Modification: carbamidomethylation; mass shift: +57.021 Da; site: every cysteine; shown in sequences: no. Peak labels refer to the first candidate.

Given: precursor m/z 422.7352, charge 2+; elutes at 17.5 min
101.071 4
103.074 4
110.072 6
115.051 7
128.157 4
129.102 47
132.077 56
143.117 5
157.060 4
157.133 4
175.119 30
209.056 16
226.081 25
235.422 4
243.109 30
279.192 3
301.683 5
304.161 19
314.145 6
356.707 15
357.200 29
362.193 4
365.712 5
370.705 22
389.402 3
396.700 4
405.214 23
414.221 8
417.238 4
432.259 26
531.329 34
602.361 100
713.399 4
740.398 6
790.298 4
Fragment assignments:
602.361	y5
531.329	y4
175.119	y1
243.109	b2
357.200	y6-NH3 2+
432.259	y3
226.081	b2-NH3
304.161	y2
356.707	y6-H2O 2+
414.221	precursor-NH3 2+
314.145	b3
301.683	y5 2+
365.712	y6 2+
101.071	imm(Q)
713.399	y6-NH3
Best candidate: NQAVKER
Match probability: 0.99
Modifications: none; Explained intensity: 60%; Cleavages seen: 6 of 6; Precursor neutral mass: 843.456 Da

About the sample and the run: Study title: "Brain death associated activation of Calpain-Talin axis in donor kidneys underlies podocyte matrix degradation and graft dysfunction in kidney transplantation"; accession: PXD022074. Species of origin: Homo sapiens. The sample: run type: fraction series; material: kidney cortex biopsy, pooled; fraction: gel slice 21. enzyme=trypsin. Tandem mass spectra were obtained on Q Exactive HF.